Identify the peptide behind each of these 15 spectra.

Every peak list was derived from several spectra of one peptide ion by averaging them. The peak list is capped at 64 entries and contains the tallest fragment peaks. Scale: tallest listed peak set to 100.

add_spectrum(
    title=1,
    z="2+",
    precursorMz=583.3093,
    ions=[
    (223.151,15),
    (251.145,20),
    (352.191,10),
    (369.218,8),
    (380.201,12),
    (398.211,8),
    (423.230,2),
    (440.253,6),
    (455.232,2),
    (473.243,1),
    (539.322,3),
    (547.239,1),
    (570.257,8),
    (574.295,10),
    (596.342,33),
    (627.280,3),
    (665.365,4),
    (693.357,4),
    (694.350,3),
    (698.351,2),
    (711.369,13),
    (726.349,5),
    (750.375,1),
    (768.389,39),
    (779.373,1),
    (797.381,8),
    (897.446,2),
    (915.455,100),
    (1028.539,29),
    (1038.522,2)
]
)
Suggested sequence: HLFGN[Deamidated]GVAPPR (confidence 99%)
PTMs: deamidation on N5
Theoretical neutral mass: 1164.6040 Da
Fragment ions: 223.15: a2+ | 251.15: b2+ | 352.19: y3-NH3+ | 369.22: y3+ | 380.20: b3-H2O+ | 398.21: b3+ | 423.23: y4-NH3+ | 440.25: y4+ | 455.23: b4+ | 539.32: y5+ | 570.26: b5+ | 574.30: precursor-H2O++ | 596.34: y6+ | 627.28: b6+ | 694.35: y7-NH3+ | 698.35: a7+ | 711.37: y7+ | 726.35: b7+ | 768.39: y8+ | 779.37: b8-H2O+ | 797.38: b8+ | 915.46: y9+ | 1028.54: y10+

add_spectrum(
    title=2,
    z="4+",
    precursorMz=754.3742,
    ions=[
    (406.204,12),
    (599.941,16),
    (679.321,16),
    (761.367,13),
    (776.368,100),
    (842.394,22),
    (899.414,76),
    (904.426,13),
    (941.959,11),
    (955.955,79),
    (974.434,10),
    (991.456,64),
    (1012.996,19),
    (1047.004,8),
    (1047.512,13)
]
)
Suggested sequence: LDDHDIEGVIHLYYNIISQPC[Carbamidomethyl]LVC[Carbamidomethyl]K (confidence 90%)
PTMs: carbamidomethylation on C21 and carbamidomethylation on C24
Theoretical neutral mass: 3013.4678 Da
Fragment ions: 406.20: y3+ | 599.94: b15+++ | 679.32: y5+ | 776.37: y6+ | 842.39: b14++ | 899.41: b15++ | 904.43: y7+ | 955.96: b16++ | 974.43: y8-NH3+ | 991.46: y8+ | 1047.00: b18-H2O++ | 1047.51: b18-H2O++ isotope

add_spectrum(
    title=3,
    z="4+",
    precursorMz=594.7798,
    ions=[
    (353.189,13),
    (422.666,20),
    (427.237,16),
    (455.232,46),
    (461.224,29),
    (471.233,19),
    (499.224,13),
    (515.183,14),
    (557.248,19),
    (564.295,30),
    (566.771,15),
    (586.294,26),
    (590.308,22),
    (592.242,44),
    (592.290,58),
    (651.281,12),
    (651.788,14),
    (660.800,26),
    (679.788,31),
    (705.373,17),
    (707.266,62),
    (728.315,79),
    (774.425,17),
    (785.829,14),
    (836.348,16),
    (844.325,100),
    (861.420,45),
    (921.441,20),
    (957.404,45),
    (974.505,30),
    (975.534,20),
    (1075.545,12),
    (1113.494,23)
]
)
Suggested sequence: HGIFHLTDPGGMGVIHDC[Carbamidomethyl]QER (confidence 99%)
PTMs: carbamidomethylation on C18
Theoretical neutral mass: 2375.0899 Da
Fragment ions: 353.19: b6++ | 422.67: y6++ | 427.24: a4+ | 455.23: b4+ | 461.22: b8++ | 499.22: PGGMGV internal | 557.25: y9++ | 564.30: a5+ | 566.77: b11++ | 592.24: y4+ | 592.29: b5+ | 651.28: y11++ | 651.79: y11++ isotope | 660.80: b13++ | 679.79: y12++ | 705.37: b6+ | 707.27: y5+ | 728.32: y13++ | 785.83: y14++ | 836.35: y15++ | 844.33: y6+ | 921.44: b8+ | 957.40: y7+ | 1113.49: y9+

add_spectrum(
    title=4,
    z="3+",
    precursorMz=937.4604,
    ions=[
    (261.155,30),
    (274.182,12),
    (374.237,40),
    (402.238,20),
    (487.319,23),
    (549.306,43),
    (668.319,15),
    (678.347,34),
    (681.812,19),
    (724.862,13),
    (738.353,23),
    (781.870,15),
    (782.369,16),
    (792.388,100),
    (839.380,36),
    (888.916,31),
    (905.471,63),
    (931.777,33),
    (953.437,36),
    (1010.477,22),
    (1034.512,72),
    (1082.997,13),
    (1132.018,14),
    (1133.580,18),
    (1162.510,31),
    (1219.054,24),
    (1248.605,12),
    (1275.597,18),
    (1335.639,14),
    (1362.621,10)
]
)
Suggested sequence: IFIIC[Carbamidomethyl]DNDKDGALSDVELNEFQVR (confidence 99%)
PTMs: carbamidomethylation on C5
Theoretical neutral mass: 2809.3593 Da
Fragment ions: 261.16: b2+ | 274.18: y2+ | 374.24: b3+ | 402.24: y3+ | 487.32: b4+ | 549.31: y4+ | 668.32: y11++ | 678.35: y5+ | 681.81: b12++ | 724.86: y12++ | 738.35: b13++ | 781.87: b14++ | 782.37: b14++ isotope | 792.39: y6+ | 839.38: b15++ | 888.92: b16++ | 905.47: y7+ | 931.78: precursor-NH3+++ | 953.44: b17++ | 1034.51: y8+ | 1133.58: y9+ | 1162.51: y20++ | 1219.05: y21++ | 1248.61: y10+ | 1275.60: y22++ | 1335.64: y11+ | 1362.62: b12+

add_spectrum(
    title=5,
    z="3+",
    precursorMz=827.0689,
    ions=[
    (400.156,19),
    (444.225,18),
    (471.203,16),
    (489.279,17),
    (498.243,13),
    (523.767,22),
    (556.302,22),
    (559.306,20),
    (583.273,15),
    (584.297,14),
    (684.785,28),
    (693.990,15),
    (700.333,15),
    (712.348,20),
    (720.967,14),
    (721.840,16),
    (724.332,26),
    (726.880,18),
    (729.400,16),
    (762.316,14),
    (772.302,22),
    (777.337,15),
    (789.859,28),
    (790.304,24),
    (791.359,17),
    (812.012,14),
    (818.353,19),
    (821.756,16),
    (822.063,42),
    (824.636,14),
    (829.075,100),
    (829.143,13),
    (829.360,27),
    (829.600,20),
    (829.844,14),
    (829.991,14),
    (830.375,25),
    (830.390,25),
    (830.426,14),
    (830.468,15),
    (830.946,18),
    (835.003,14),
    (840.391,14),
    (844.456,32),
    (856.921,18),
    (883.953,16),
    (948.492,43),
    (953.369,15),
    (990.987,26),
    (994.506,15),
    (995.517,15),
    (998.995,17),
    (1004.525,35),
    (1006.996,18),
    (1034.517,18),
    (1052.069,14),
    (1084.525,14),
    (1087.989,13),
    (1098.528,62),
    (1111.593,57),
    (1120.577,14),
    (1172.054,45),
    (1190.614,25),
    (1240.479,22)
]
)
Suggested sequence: HFDTASMYGTEKPLGDAVAEALR (confidence 90%)
PTMs: none
Theoretical neutral mass: 2478.1849 Da
Fragment ions: 400.16: b3+ | 556.30: y11++ | 559.31: y5+ | 684.79: b12++ | 726.88: y14-NH3++ | 729.40: y7+ | 762.32: a7+ | 772.30: b7-H2O+ | 789.86: b14++ | 790.30: b7+ | 818.35: b15++ | 844.46: y8+ | 953.37: b8+ | 1087.99: b21-NH3++ | 1111.59: y11+ | 1240.48: b11+

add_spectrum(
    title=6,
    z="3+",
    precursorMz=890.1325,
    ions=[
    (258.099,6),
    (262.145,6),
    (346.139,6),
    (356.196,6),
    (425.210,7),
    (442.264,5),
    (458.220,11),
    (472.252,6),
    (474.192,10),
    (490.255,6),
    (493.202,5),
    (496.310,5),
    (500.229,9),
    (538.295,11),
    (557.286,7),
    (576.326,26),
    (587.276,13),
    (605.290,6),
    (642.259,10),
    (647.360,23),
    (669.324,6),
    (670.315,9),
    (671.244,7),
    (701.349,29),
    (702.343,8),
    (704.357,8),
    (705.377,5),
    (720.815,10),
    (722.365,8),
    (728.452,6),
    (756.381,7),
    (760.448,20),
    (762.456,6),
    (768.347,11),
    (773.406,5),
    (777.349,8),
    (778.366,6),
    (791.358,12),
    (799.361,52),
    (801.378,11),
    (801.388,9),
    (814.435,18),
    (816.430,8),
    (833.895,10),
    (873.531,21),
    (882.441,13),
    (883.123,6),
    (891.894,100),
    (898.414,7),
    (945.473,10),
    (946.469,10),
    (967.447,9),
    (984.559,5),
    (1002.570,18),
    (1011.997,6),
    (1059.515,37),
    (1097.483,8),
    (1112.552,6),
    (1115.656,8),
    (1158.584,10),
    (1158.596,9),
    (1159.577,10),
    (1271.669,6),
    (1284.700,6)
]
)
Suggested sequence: HAANYLEPAESEQLLELLASTQLK (confidence 90%)
PTMs: none
Theoretical neutral mass: 2667.3756 Da
Fragment ions: 458.22: SEQL internal | 576.33: y5+ | 642.26: PAESEQ internal | 647.36: y6+ | 670.32: b6+ | 720.82: b13++ | 760.45: y7+ | 768.35: b14-H2O++ | 777.35: b14++ | 799.36: b7+ | 833.90: b15++ | 873.53: y8+ | 898.41: b16++ | 967.45: b9+ | 984.56: y9-H2O+ | 1002.57: y9+ | 1115.66: y10+

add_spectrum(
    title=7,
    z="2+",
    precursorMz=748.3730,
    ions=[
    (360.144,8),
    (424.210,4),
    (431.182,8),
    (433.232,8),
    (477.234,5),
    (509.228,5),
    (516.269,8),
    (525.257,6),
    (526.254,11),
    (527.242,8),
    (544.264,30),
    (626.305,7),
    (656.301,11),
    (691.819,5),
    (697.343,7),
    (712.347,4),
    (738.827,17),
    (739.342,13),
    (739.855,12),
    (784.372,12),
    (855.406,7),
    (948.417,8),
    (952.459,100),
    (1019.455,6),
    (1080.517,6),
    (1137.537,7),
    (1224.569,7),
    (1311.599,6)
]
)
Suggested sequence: IASSGQPASATTGGYK (confidence 99%)
PTMs: none
Theoretical neutral mass: 1494.7314 Da
Fragment ions: 360.14: SSGQ internal | 424.21: y4+ | 516.27: a6+ | 525.26: y5+ | 526.25: b6-H2O+ | 527.24: b6-NH3+ | 544.26: b6+ | 626.31: y6+ | 656.30: y14++ | 691.82: y15++ | 697.34: y7+ | 712.35: b8+ | 739.86: precursor-NH3++ | 784.37: y8+ | 855.41: y9+ | 952.46: y10+ | 1080.52: y11+ | 1137.54: y12+ | 1224.57: y13+ | 1311.60: y14+

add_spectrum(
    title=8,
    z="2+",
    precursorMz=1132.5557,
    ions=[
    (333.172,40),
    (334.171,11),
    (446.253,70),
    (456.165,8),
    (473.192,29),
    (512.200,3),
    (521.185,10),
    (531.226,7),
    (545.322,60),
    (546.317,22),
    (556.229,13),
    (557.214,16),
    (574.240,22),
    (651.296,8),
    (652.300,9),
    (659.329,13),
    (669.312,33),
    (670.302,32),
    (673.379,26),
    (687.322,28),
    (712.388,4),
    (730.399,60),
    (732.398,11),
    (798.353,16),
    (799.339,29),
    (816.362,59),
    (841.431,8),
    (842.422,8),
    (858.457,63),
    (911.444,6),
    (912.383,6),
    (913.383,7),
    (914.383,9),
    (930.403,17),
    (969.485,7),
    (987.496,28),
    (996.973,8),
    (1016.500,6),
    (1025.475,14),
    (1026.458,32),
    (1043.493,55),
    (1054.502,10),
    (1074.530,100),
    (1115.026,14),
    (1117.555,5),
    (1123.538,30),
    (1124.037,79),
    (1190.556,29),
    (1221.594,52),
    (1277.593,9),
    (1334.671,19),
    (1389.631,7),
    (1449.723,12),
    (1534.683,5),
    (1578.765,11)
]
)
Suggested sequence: GVDNSTLENLFSEQGQVLDAK (confidence 99%)
PTMs: none
Theoretical neutral mass: 2263.0968 Da
Fragment ions: 333.17: y3+ | 334.17: y3+ isotope | 446.25: y4+ | 456.17: b5-NH3+ | 473.19: b5+ | 545.32: y5+ | 546.32: y5+ isotope | 556.23: b6-H2O+ | 557.21: b6-NH3+ | 574.24: b6+ | 659.33: y12-NH3++ | 669.31: b7-H2O+ | 670.30: b7-NH3+ | 673.38: y6+ | 687.32: b7+ | 712.39: y7-H2O+ | 730.40: y7+ | 798.35: b8-H2O+ | 799.34: b8-NH3+ | 816.36: b8+ | 841.43: y8-NH3+ | 842.42: y8-NH3+ isotope | 858.46: y8+ | 913.38: b9-NH3+ | 930.40: b9+ | 969.49: y9-H2O+ | 987.50: y9+ | 1025.48: b10-H2O+ | 1026.46: b10-NH3+ | 1043.49: b10+ | 1054.50: y19++ | 1074.53: y10+ | 1123.54: precursor-H2O++ | 1124.04: precursor-NH3++ | 1190.56: b11+ | 1221.59: y11+ | 1277.59: b12+ | 1334.67: y12+ | 1534.68: b14+

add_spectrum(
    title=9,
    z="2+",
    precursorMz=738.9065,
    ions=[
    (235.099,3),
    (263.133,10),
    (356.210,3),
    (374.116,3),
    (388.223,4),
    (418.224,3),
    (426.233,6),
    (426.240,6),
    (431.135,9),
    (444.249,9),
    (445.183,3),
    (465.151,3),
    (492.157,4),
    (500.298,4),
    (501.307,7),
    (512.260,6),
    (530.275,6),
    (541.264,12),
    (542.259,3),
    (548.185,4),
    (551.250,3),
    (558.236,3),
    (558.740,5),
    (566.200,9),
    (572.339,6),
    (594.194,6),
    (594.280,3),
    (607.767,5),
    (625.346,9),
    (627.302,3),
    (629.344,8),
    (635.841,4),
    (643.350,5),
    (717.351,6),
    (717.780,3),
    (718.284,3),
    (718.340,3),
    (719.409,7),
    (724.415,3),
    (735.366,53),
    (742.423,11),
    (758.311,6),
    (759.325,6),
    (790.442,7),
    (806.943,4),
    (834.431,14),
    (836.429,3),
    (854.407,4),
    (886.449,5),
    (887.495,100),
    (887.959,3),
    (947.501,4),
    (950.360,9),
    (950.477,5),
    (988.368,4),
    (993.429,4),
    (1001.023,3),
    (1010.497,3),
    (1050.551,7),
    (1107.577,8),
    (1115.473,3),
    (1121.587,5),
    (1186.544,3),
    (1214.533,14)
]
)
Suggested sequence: IELSSLVPPN[Deamidated]GPPR (confidence 90%)
PTMs: deamidation on N10
Theoretical neutral mass: 1475.7984 Da
Fragment ions: 356.21: b3+ | 426.24: y4+ | 512.26: b5-H2O+ | 530.28: b5+ | 541.26: y5+ | 542.26: y5+ isotope | 625.35: b6-H2O+ | 643.35: b6+ | 718.34: y7-NH3+ | 724.42: b7-H2O+ | 735.37: y7+ | 742.42: b7+ | 834.43: y8+ | 947.50: y9+ | 1121.59: y11+

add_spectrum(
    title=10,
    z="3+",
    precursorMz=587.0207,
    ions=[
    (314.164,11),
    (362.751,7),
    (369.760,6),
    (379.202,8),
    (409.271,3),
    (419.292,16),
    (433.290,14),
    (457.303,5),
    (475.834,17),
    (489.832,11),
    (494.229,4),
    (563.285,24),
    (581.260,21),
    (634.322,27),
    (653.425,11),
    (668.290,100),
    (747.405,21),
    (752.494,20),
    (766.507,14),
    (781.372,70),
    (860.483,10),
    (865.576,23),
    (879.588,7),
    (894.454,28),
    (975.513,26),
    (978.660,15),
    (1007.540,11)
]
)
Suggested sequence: KLSKPVVLLISSDGFR (confidence 99%)
PTMs: none
Theoretical neutral mass: 1758.0404 Da
Fragment ions: 379.20: y3+ | 409.27: PVVL internal | 433.29: b8++ | 457.30: b4+ | 489.83: b9++ | 494.23: y4+ | 581.26: y5+ | 653.43: b6+ | 668.29: y6+ | 752.49: b7+ | 781.37: y7+ | 865.58: b8+ | 894.45: y8+ | 978.66: b9+ | 1007.54: y9+

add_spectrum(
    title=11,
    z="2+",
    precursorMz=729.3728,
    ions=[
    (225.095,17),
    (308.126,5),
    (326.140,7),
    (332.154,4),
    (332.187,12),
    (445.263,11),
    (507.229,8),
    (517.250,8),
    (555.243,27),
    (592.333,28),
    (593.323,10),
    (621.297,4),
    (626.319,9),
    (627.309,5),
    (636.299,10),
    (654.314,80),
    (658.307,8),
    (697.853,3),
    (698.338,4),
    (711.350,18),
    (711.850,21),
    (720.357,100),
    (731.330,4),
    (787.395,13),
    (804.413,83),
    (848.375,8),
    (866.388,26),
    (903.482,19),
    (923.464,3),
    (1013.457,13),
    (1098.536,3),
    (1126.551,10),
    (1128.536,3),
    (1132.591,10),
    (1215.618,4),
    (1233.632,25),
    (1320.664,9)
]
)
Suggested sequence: HSTTQVPDFLNAK (confidence 99%)
PTMs: none
Theoretical neutral mass: 1456.7310 Da
Fragment ions: 225.10: b2+ | 308.13: b3-H2O+ | 326.14: b3+ | 332.19: y3+ | 445.26: y4+ | 507.23: b9++ | 555.24: b5+ | 592.33: y5+ | 626.32: a6+ | 636.30: b6-H2O+ | 654.31: b6+ | 658.31: PDFLNA internal | 720.36: precursor-H2O++ | 787.40: y7-NH3+ | 804.41: y7+ | 848.38: b8-H2O+ | 866.39: b8+ | 903.48: y8+ | 1013.46: b9+ | 1098.54: a10+ | 1126.55: b10+ | 1132.59: y10+ | 1215.62: y11-H2O+ | 1233.63: y11+ | 1320.66: y12+

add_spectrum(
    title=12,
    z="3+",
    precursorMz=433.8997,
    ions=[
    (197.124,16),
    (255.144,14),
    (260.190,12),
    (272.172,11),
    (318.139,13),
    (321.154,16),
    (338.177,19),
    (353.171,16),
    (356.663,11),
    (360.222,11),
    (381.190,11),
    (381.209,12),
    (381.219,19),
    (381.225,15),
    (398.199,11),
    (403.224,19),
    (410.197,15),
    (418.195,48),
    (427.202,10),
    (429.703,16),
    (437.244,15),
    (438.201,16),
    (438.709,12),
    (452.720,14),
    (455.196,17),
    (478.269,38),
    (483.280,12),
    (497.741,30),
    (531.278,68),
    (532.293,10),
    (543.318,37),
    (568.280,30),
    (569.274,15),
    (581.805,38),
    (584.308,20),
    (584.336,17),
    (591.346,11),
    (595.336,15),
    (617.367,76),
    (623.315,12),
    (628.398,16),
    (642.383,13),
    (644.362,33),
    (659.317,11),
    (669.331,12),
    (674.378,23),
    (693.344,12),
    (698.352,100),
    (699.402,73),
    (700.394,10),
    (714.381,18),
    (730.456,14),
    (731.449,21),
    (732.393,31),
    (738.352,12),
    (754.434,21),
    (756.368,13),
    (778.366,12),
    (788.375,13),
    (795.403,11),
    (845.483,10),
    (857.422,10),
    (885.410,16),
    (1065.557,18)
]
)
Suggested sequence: HPGYIHTSFLK (confidence 99%)
PTMs: none
Theoretical neutral mass: 1298.6772 Da
Fragment ions: 260.19: y2+ | 353.17: b6++ | 427.20: a4+ | 438.20: b8-H2O++ | 438.71: b8-H2O++ isotope | 455.20: b4+ | 568.28: b5+ | 569.27: b5+ isotope | 581.81: y10++ | 595.34: y5+ | 714.38: y6-H2O+ | 732.39: y6+ | 788.38: b7-H2O+ | 845.48: y7+ | 1065.56: y9+

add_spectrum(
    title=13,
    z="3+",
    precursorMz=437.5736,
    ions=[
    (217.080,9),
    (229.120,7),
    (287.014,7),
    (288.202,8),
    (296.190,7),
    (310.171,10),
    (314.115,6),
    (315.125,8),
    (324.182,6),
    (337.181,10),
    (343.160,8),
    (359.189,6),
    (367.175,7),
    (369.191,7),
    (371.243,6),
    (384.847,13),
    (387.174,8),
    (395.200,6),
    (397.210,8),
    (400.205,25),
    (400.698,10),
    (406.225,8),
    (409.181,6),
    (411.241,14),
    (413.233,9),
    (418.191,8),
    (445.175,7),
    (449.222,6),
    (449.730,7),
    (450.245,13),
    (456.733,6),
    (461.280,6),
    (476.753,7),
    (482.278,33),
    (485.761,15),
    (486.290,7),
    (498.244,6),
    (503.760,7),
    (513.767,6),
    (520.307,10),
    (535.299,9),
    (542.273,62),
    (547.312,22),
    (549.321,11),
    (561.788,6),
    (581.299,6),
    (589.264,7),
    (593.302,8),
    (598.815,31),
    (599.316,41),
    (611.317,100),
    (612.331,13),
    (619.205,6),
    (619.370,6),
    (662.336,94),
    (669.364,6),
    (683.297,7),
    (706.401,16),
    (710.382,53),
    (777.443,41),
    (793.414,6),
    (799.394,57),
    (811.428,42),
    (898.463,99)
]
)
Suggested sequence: LGEISTVEAVHR (confidence 99%)
PTMs: none
Theoretical neutral mass: 1309.6990 Da
Fragment ions: 397.21: y7-H2O++ | 406.23: y7++ | 411.24: y3+ | 413.23: b4+ | 449.73: y8++ | 482.28: y4+ | 561.79: y10-H2O++ | 593.30: y5-H2O+ | 599.32: y11++ | 611.32: y5+ | 612.33: y5+ isotope | 710.38: y6+ | 793.41: y7-H2O+ | 811.43: y7+ | 898.46: y8+

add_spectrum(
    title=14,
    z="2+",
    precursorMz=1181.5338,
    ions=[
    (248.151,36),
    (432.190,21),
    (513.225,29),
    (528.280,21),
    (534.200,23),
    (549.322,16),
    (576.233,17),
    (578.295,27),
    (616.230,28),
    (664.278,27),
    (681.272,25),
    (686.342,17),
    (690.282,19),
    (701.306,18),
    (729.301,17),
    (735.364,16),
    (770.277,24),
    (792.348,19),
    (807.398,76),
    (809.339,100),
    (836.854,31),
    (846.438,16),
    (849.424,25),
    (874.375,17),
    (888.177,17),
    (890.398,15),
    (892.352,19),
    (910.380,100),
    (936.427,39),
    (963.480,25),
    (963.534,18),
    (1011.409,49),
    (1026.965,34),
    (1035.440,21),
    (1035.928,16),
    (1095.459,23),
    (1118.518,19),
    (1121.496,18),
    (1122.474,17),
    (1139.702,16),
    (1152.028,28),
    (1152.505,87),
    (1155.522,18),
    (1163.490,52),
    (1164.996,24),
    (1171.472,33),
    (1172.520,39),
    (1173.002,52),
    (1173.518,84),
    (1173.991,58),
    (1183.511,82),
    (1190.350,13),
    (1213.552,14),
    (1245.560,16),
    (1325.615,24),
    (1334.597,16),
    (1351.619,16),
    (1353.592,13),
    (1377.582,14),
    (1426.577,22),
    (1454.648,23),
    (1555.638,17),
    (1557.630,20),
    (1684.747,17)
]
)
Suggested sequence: IYADMSQTTQASEEEETTVTK (confidence 99%)
PTMs: none
Theoretical neutral mass: 2361.0530 Da
Fragment ions: 248.15: y2+ | 549.32: y5+ | 576.23: b5-H2O+ | 681.27: b6+ | 792.35: b7-NH3+ | 807.40: y7+ | 809.34: b7+ | 892.35: b8-H2O+ | 910.38: b8+ | 936.43: y8+ | 1011.41: b9+ | 1121.50: b10-H2O+ | 1122.47: b10-NH3+ | 1152.51: y10+ | 1172.52: precursor-H2O++ | 1173.00: precursor-NH3++ | 1173.52: precursor-NH3++ isotope | 1334.60: y12-NH3+ | 1351.62: y12+ | 1426.58: b13+ | 1555.64: b14+ | 1684.75: b15+

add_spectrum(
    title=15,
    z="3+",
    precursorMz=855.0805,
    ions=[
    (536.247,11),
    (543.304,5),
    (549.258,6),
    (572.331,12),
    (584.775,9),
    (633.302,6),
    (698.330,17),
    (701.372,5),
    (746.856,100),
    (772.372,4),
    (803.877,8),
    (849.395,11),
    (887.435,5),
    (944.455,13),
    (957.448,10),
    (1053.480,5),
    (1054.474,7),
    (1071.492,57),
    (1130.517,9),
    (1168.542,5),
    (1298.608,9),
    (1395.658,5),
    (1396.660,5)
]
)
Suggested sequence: LAGLSTGGDGQNPPPAGEGGEEPQLSK (confidence 90%)
PTMs: none
Theoretical neutral mass: 2562.2198 Da
Fragment ions: 543.30: b6+ | 549.26: PPPAGE internal | 572.33: y5+ | 698.33: y14++ | 701.37: y6+ | 746.86: y15++ | 772.37: b9+ | 803.88: y16++ | 849.40: precursor-NH3+++ | 887.44: y8+ | 944.46: y9+ | 957.45: b11+ | 1053.48: b12-H2O+ | 1071.49: b12+ | 1130.52: y11+ | 1168.54: b13+ | 1298.61: y13+ | 1395.66: y14+ | 1396.66: y14+ isotope

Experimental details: The sample derives from Zea mays. These are CID spectra.